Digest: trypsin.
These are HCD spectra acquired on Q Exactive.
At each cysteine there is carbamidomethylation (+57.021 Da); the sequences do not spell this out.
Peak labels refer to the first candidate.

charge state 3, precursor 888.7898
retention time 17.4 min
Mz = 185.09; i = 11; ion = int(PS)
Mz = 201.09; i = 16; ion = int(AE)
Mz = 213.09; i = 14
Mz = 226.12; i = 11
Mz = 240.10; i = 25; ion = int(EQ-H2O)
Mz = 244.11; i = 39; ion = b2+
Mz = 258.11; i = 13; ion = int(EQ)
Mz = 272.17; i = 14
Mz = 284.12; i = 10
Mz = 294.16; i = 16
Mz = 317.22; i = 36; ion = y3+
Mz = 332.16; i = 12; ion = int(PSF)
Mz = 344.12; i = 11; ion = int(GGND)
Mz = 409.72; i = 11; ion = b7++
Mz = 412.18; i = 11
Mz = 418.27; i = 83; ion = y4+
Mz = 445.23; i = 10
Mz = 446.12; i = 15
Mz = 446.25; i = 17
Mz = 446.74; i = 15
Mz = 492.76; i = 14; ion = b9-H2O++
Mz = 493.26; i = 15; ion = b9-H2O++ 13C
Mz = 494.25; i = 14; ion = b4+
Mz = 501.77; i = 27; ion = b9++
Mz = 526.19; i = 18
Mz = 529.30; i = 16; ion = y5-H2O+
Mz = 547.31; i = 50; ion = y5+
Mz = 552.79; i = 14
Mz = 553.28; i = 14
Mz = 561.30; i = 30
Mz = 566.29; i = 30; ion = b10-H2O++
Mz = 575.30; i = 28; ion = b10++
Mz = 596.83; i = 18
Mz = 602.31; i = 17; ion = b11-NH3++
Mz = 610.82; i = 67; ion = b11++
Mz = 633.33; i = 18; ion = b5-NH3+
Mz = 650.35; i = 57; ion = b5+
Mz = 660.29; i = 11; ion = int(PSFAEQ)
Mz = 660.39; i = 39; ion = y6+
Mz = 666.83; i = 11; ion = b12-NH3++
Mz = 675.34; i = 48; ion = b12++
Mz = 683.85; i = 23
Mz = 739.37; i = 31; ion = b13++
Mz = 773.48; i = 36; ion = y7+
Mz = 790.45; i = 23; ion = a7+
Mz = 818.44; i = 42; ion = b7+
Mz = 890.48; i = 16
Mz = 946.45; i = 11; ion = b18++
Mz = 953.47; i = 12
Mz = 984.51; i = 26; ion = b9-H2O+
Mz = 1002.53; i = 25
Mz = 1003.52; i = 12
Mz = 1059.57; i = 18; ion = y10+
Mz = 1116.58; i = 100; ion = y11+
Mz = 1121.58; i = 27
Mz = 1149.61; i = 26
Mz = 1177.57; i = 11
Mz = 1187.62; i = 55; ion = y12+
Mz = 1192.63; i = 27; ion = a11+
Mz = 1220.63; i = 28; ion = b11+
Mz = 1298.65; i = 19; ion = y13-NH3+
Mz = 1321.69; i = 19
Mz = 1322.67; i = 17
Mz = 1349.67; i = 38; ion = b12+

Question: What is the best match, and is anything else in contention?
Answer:
* WGIHRPAPSFAEQAGGNDLLETGIK - very high

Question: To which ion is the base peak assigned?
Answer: The ion observed at m/z 1116.58 is y11+. It represents the last 11 residues (GGNDLLETGIK), charge 1+.

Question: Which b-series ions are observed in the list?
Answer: b2, b4, b5, b7, b9, b10, b11, b12, b13 and b18.

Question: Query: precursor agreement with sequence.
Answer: The theoretical m/z is 888.7891, which gives an error of +0.7 ppm.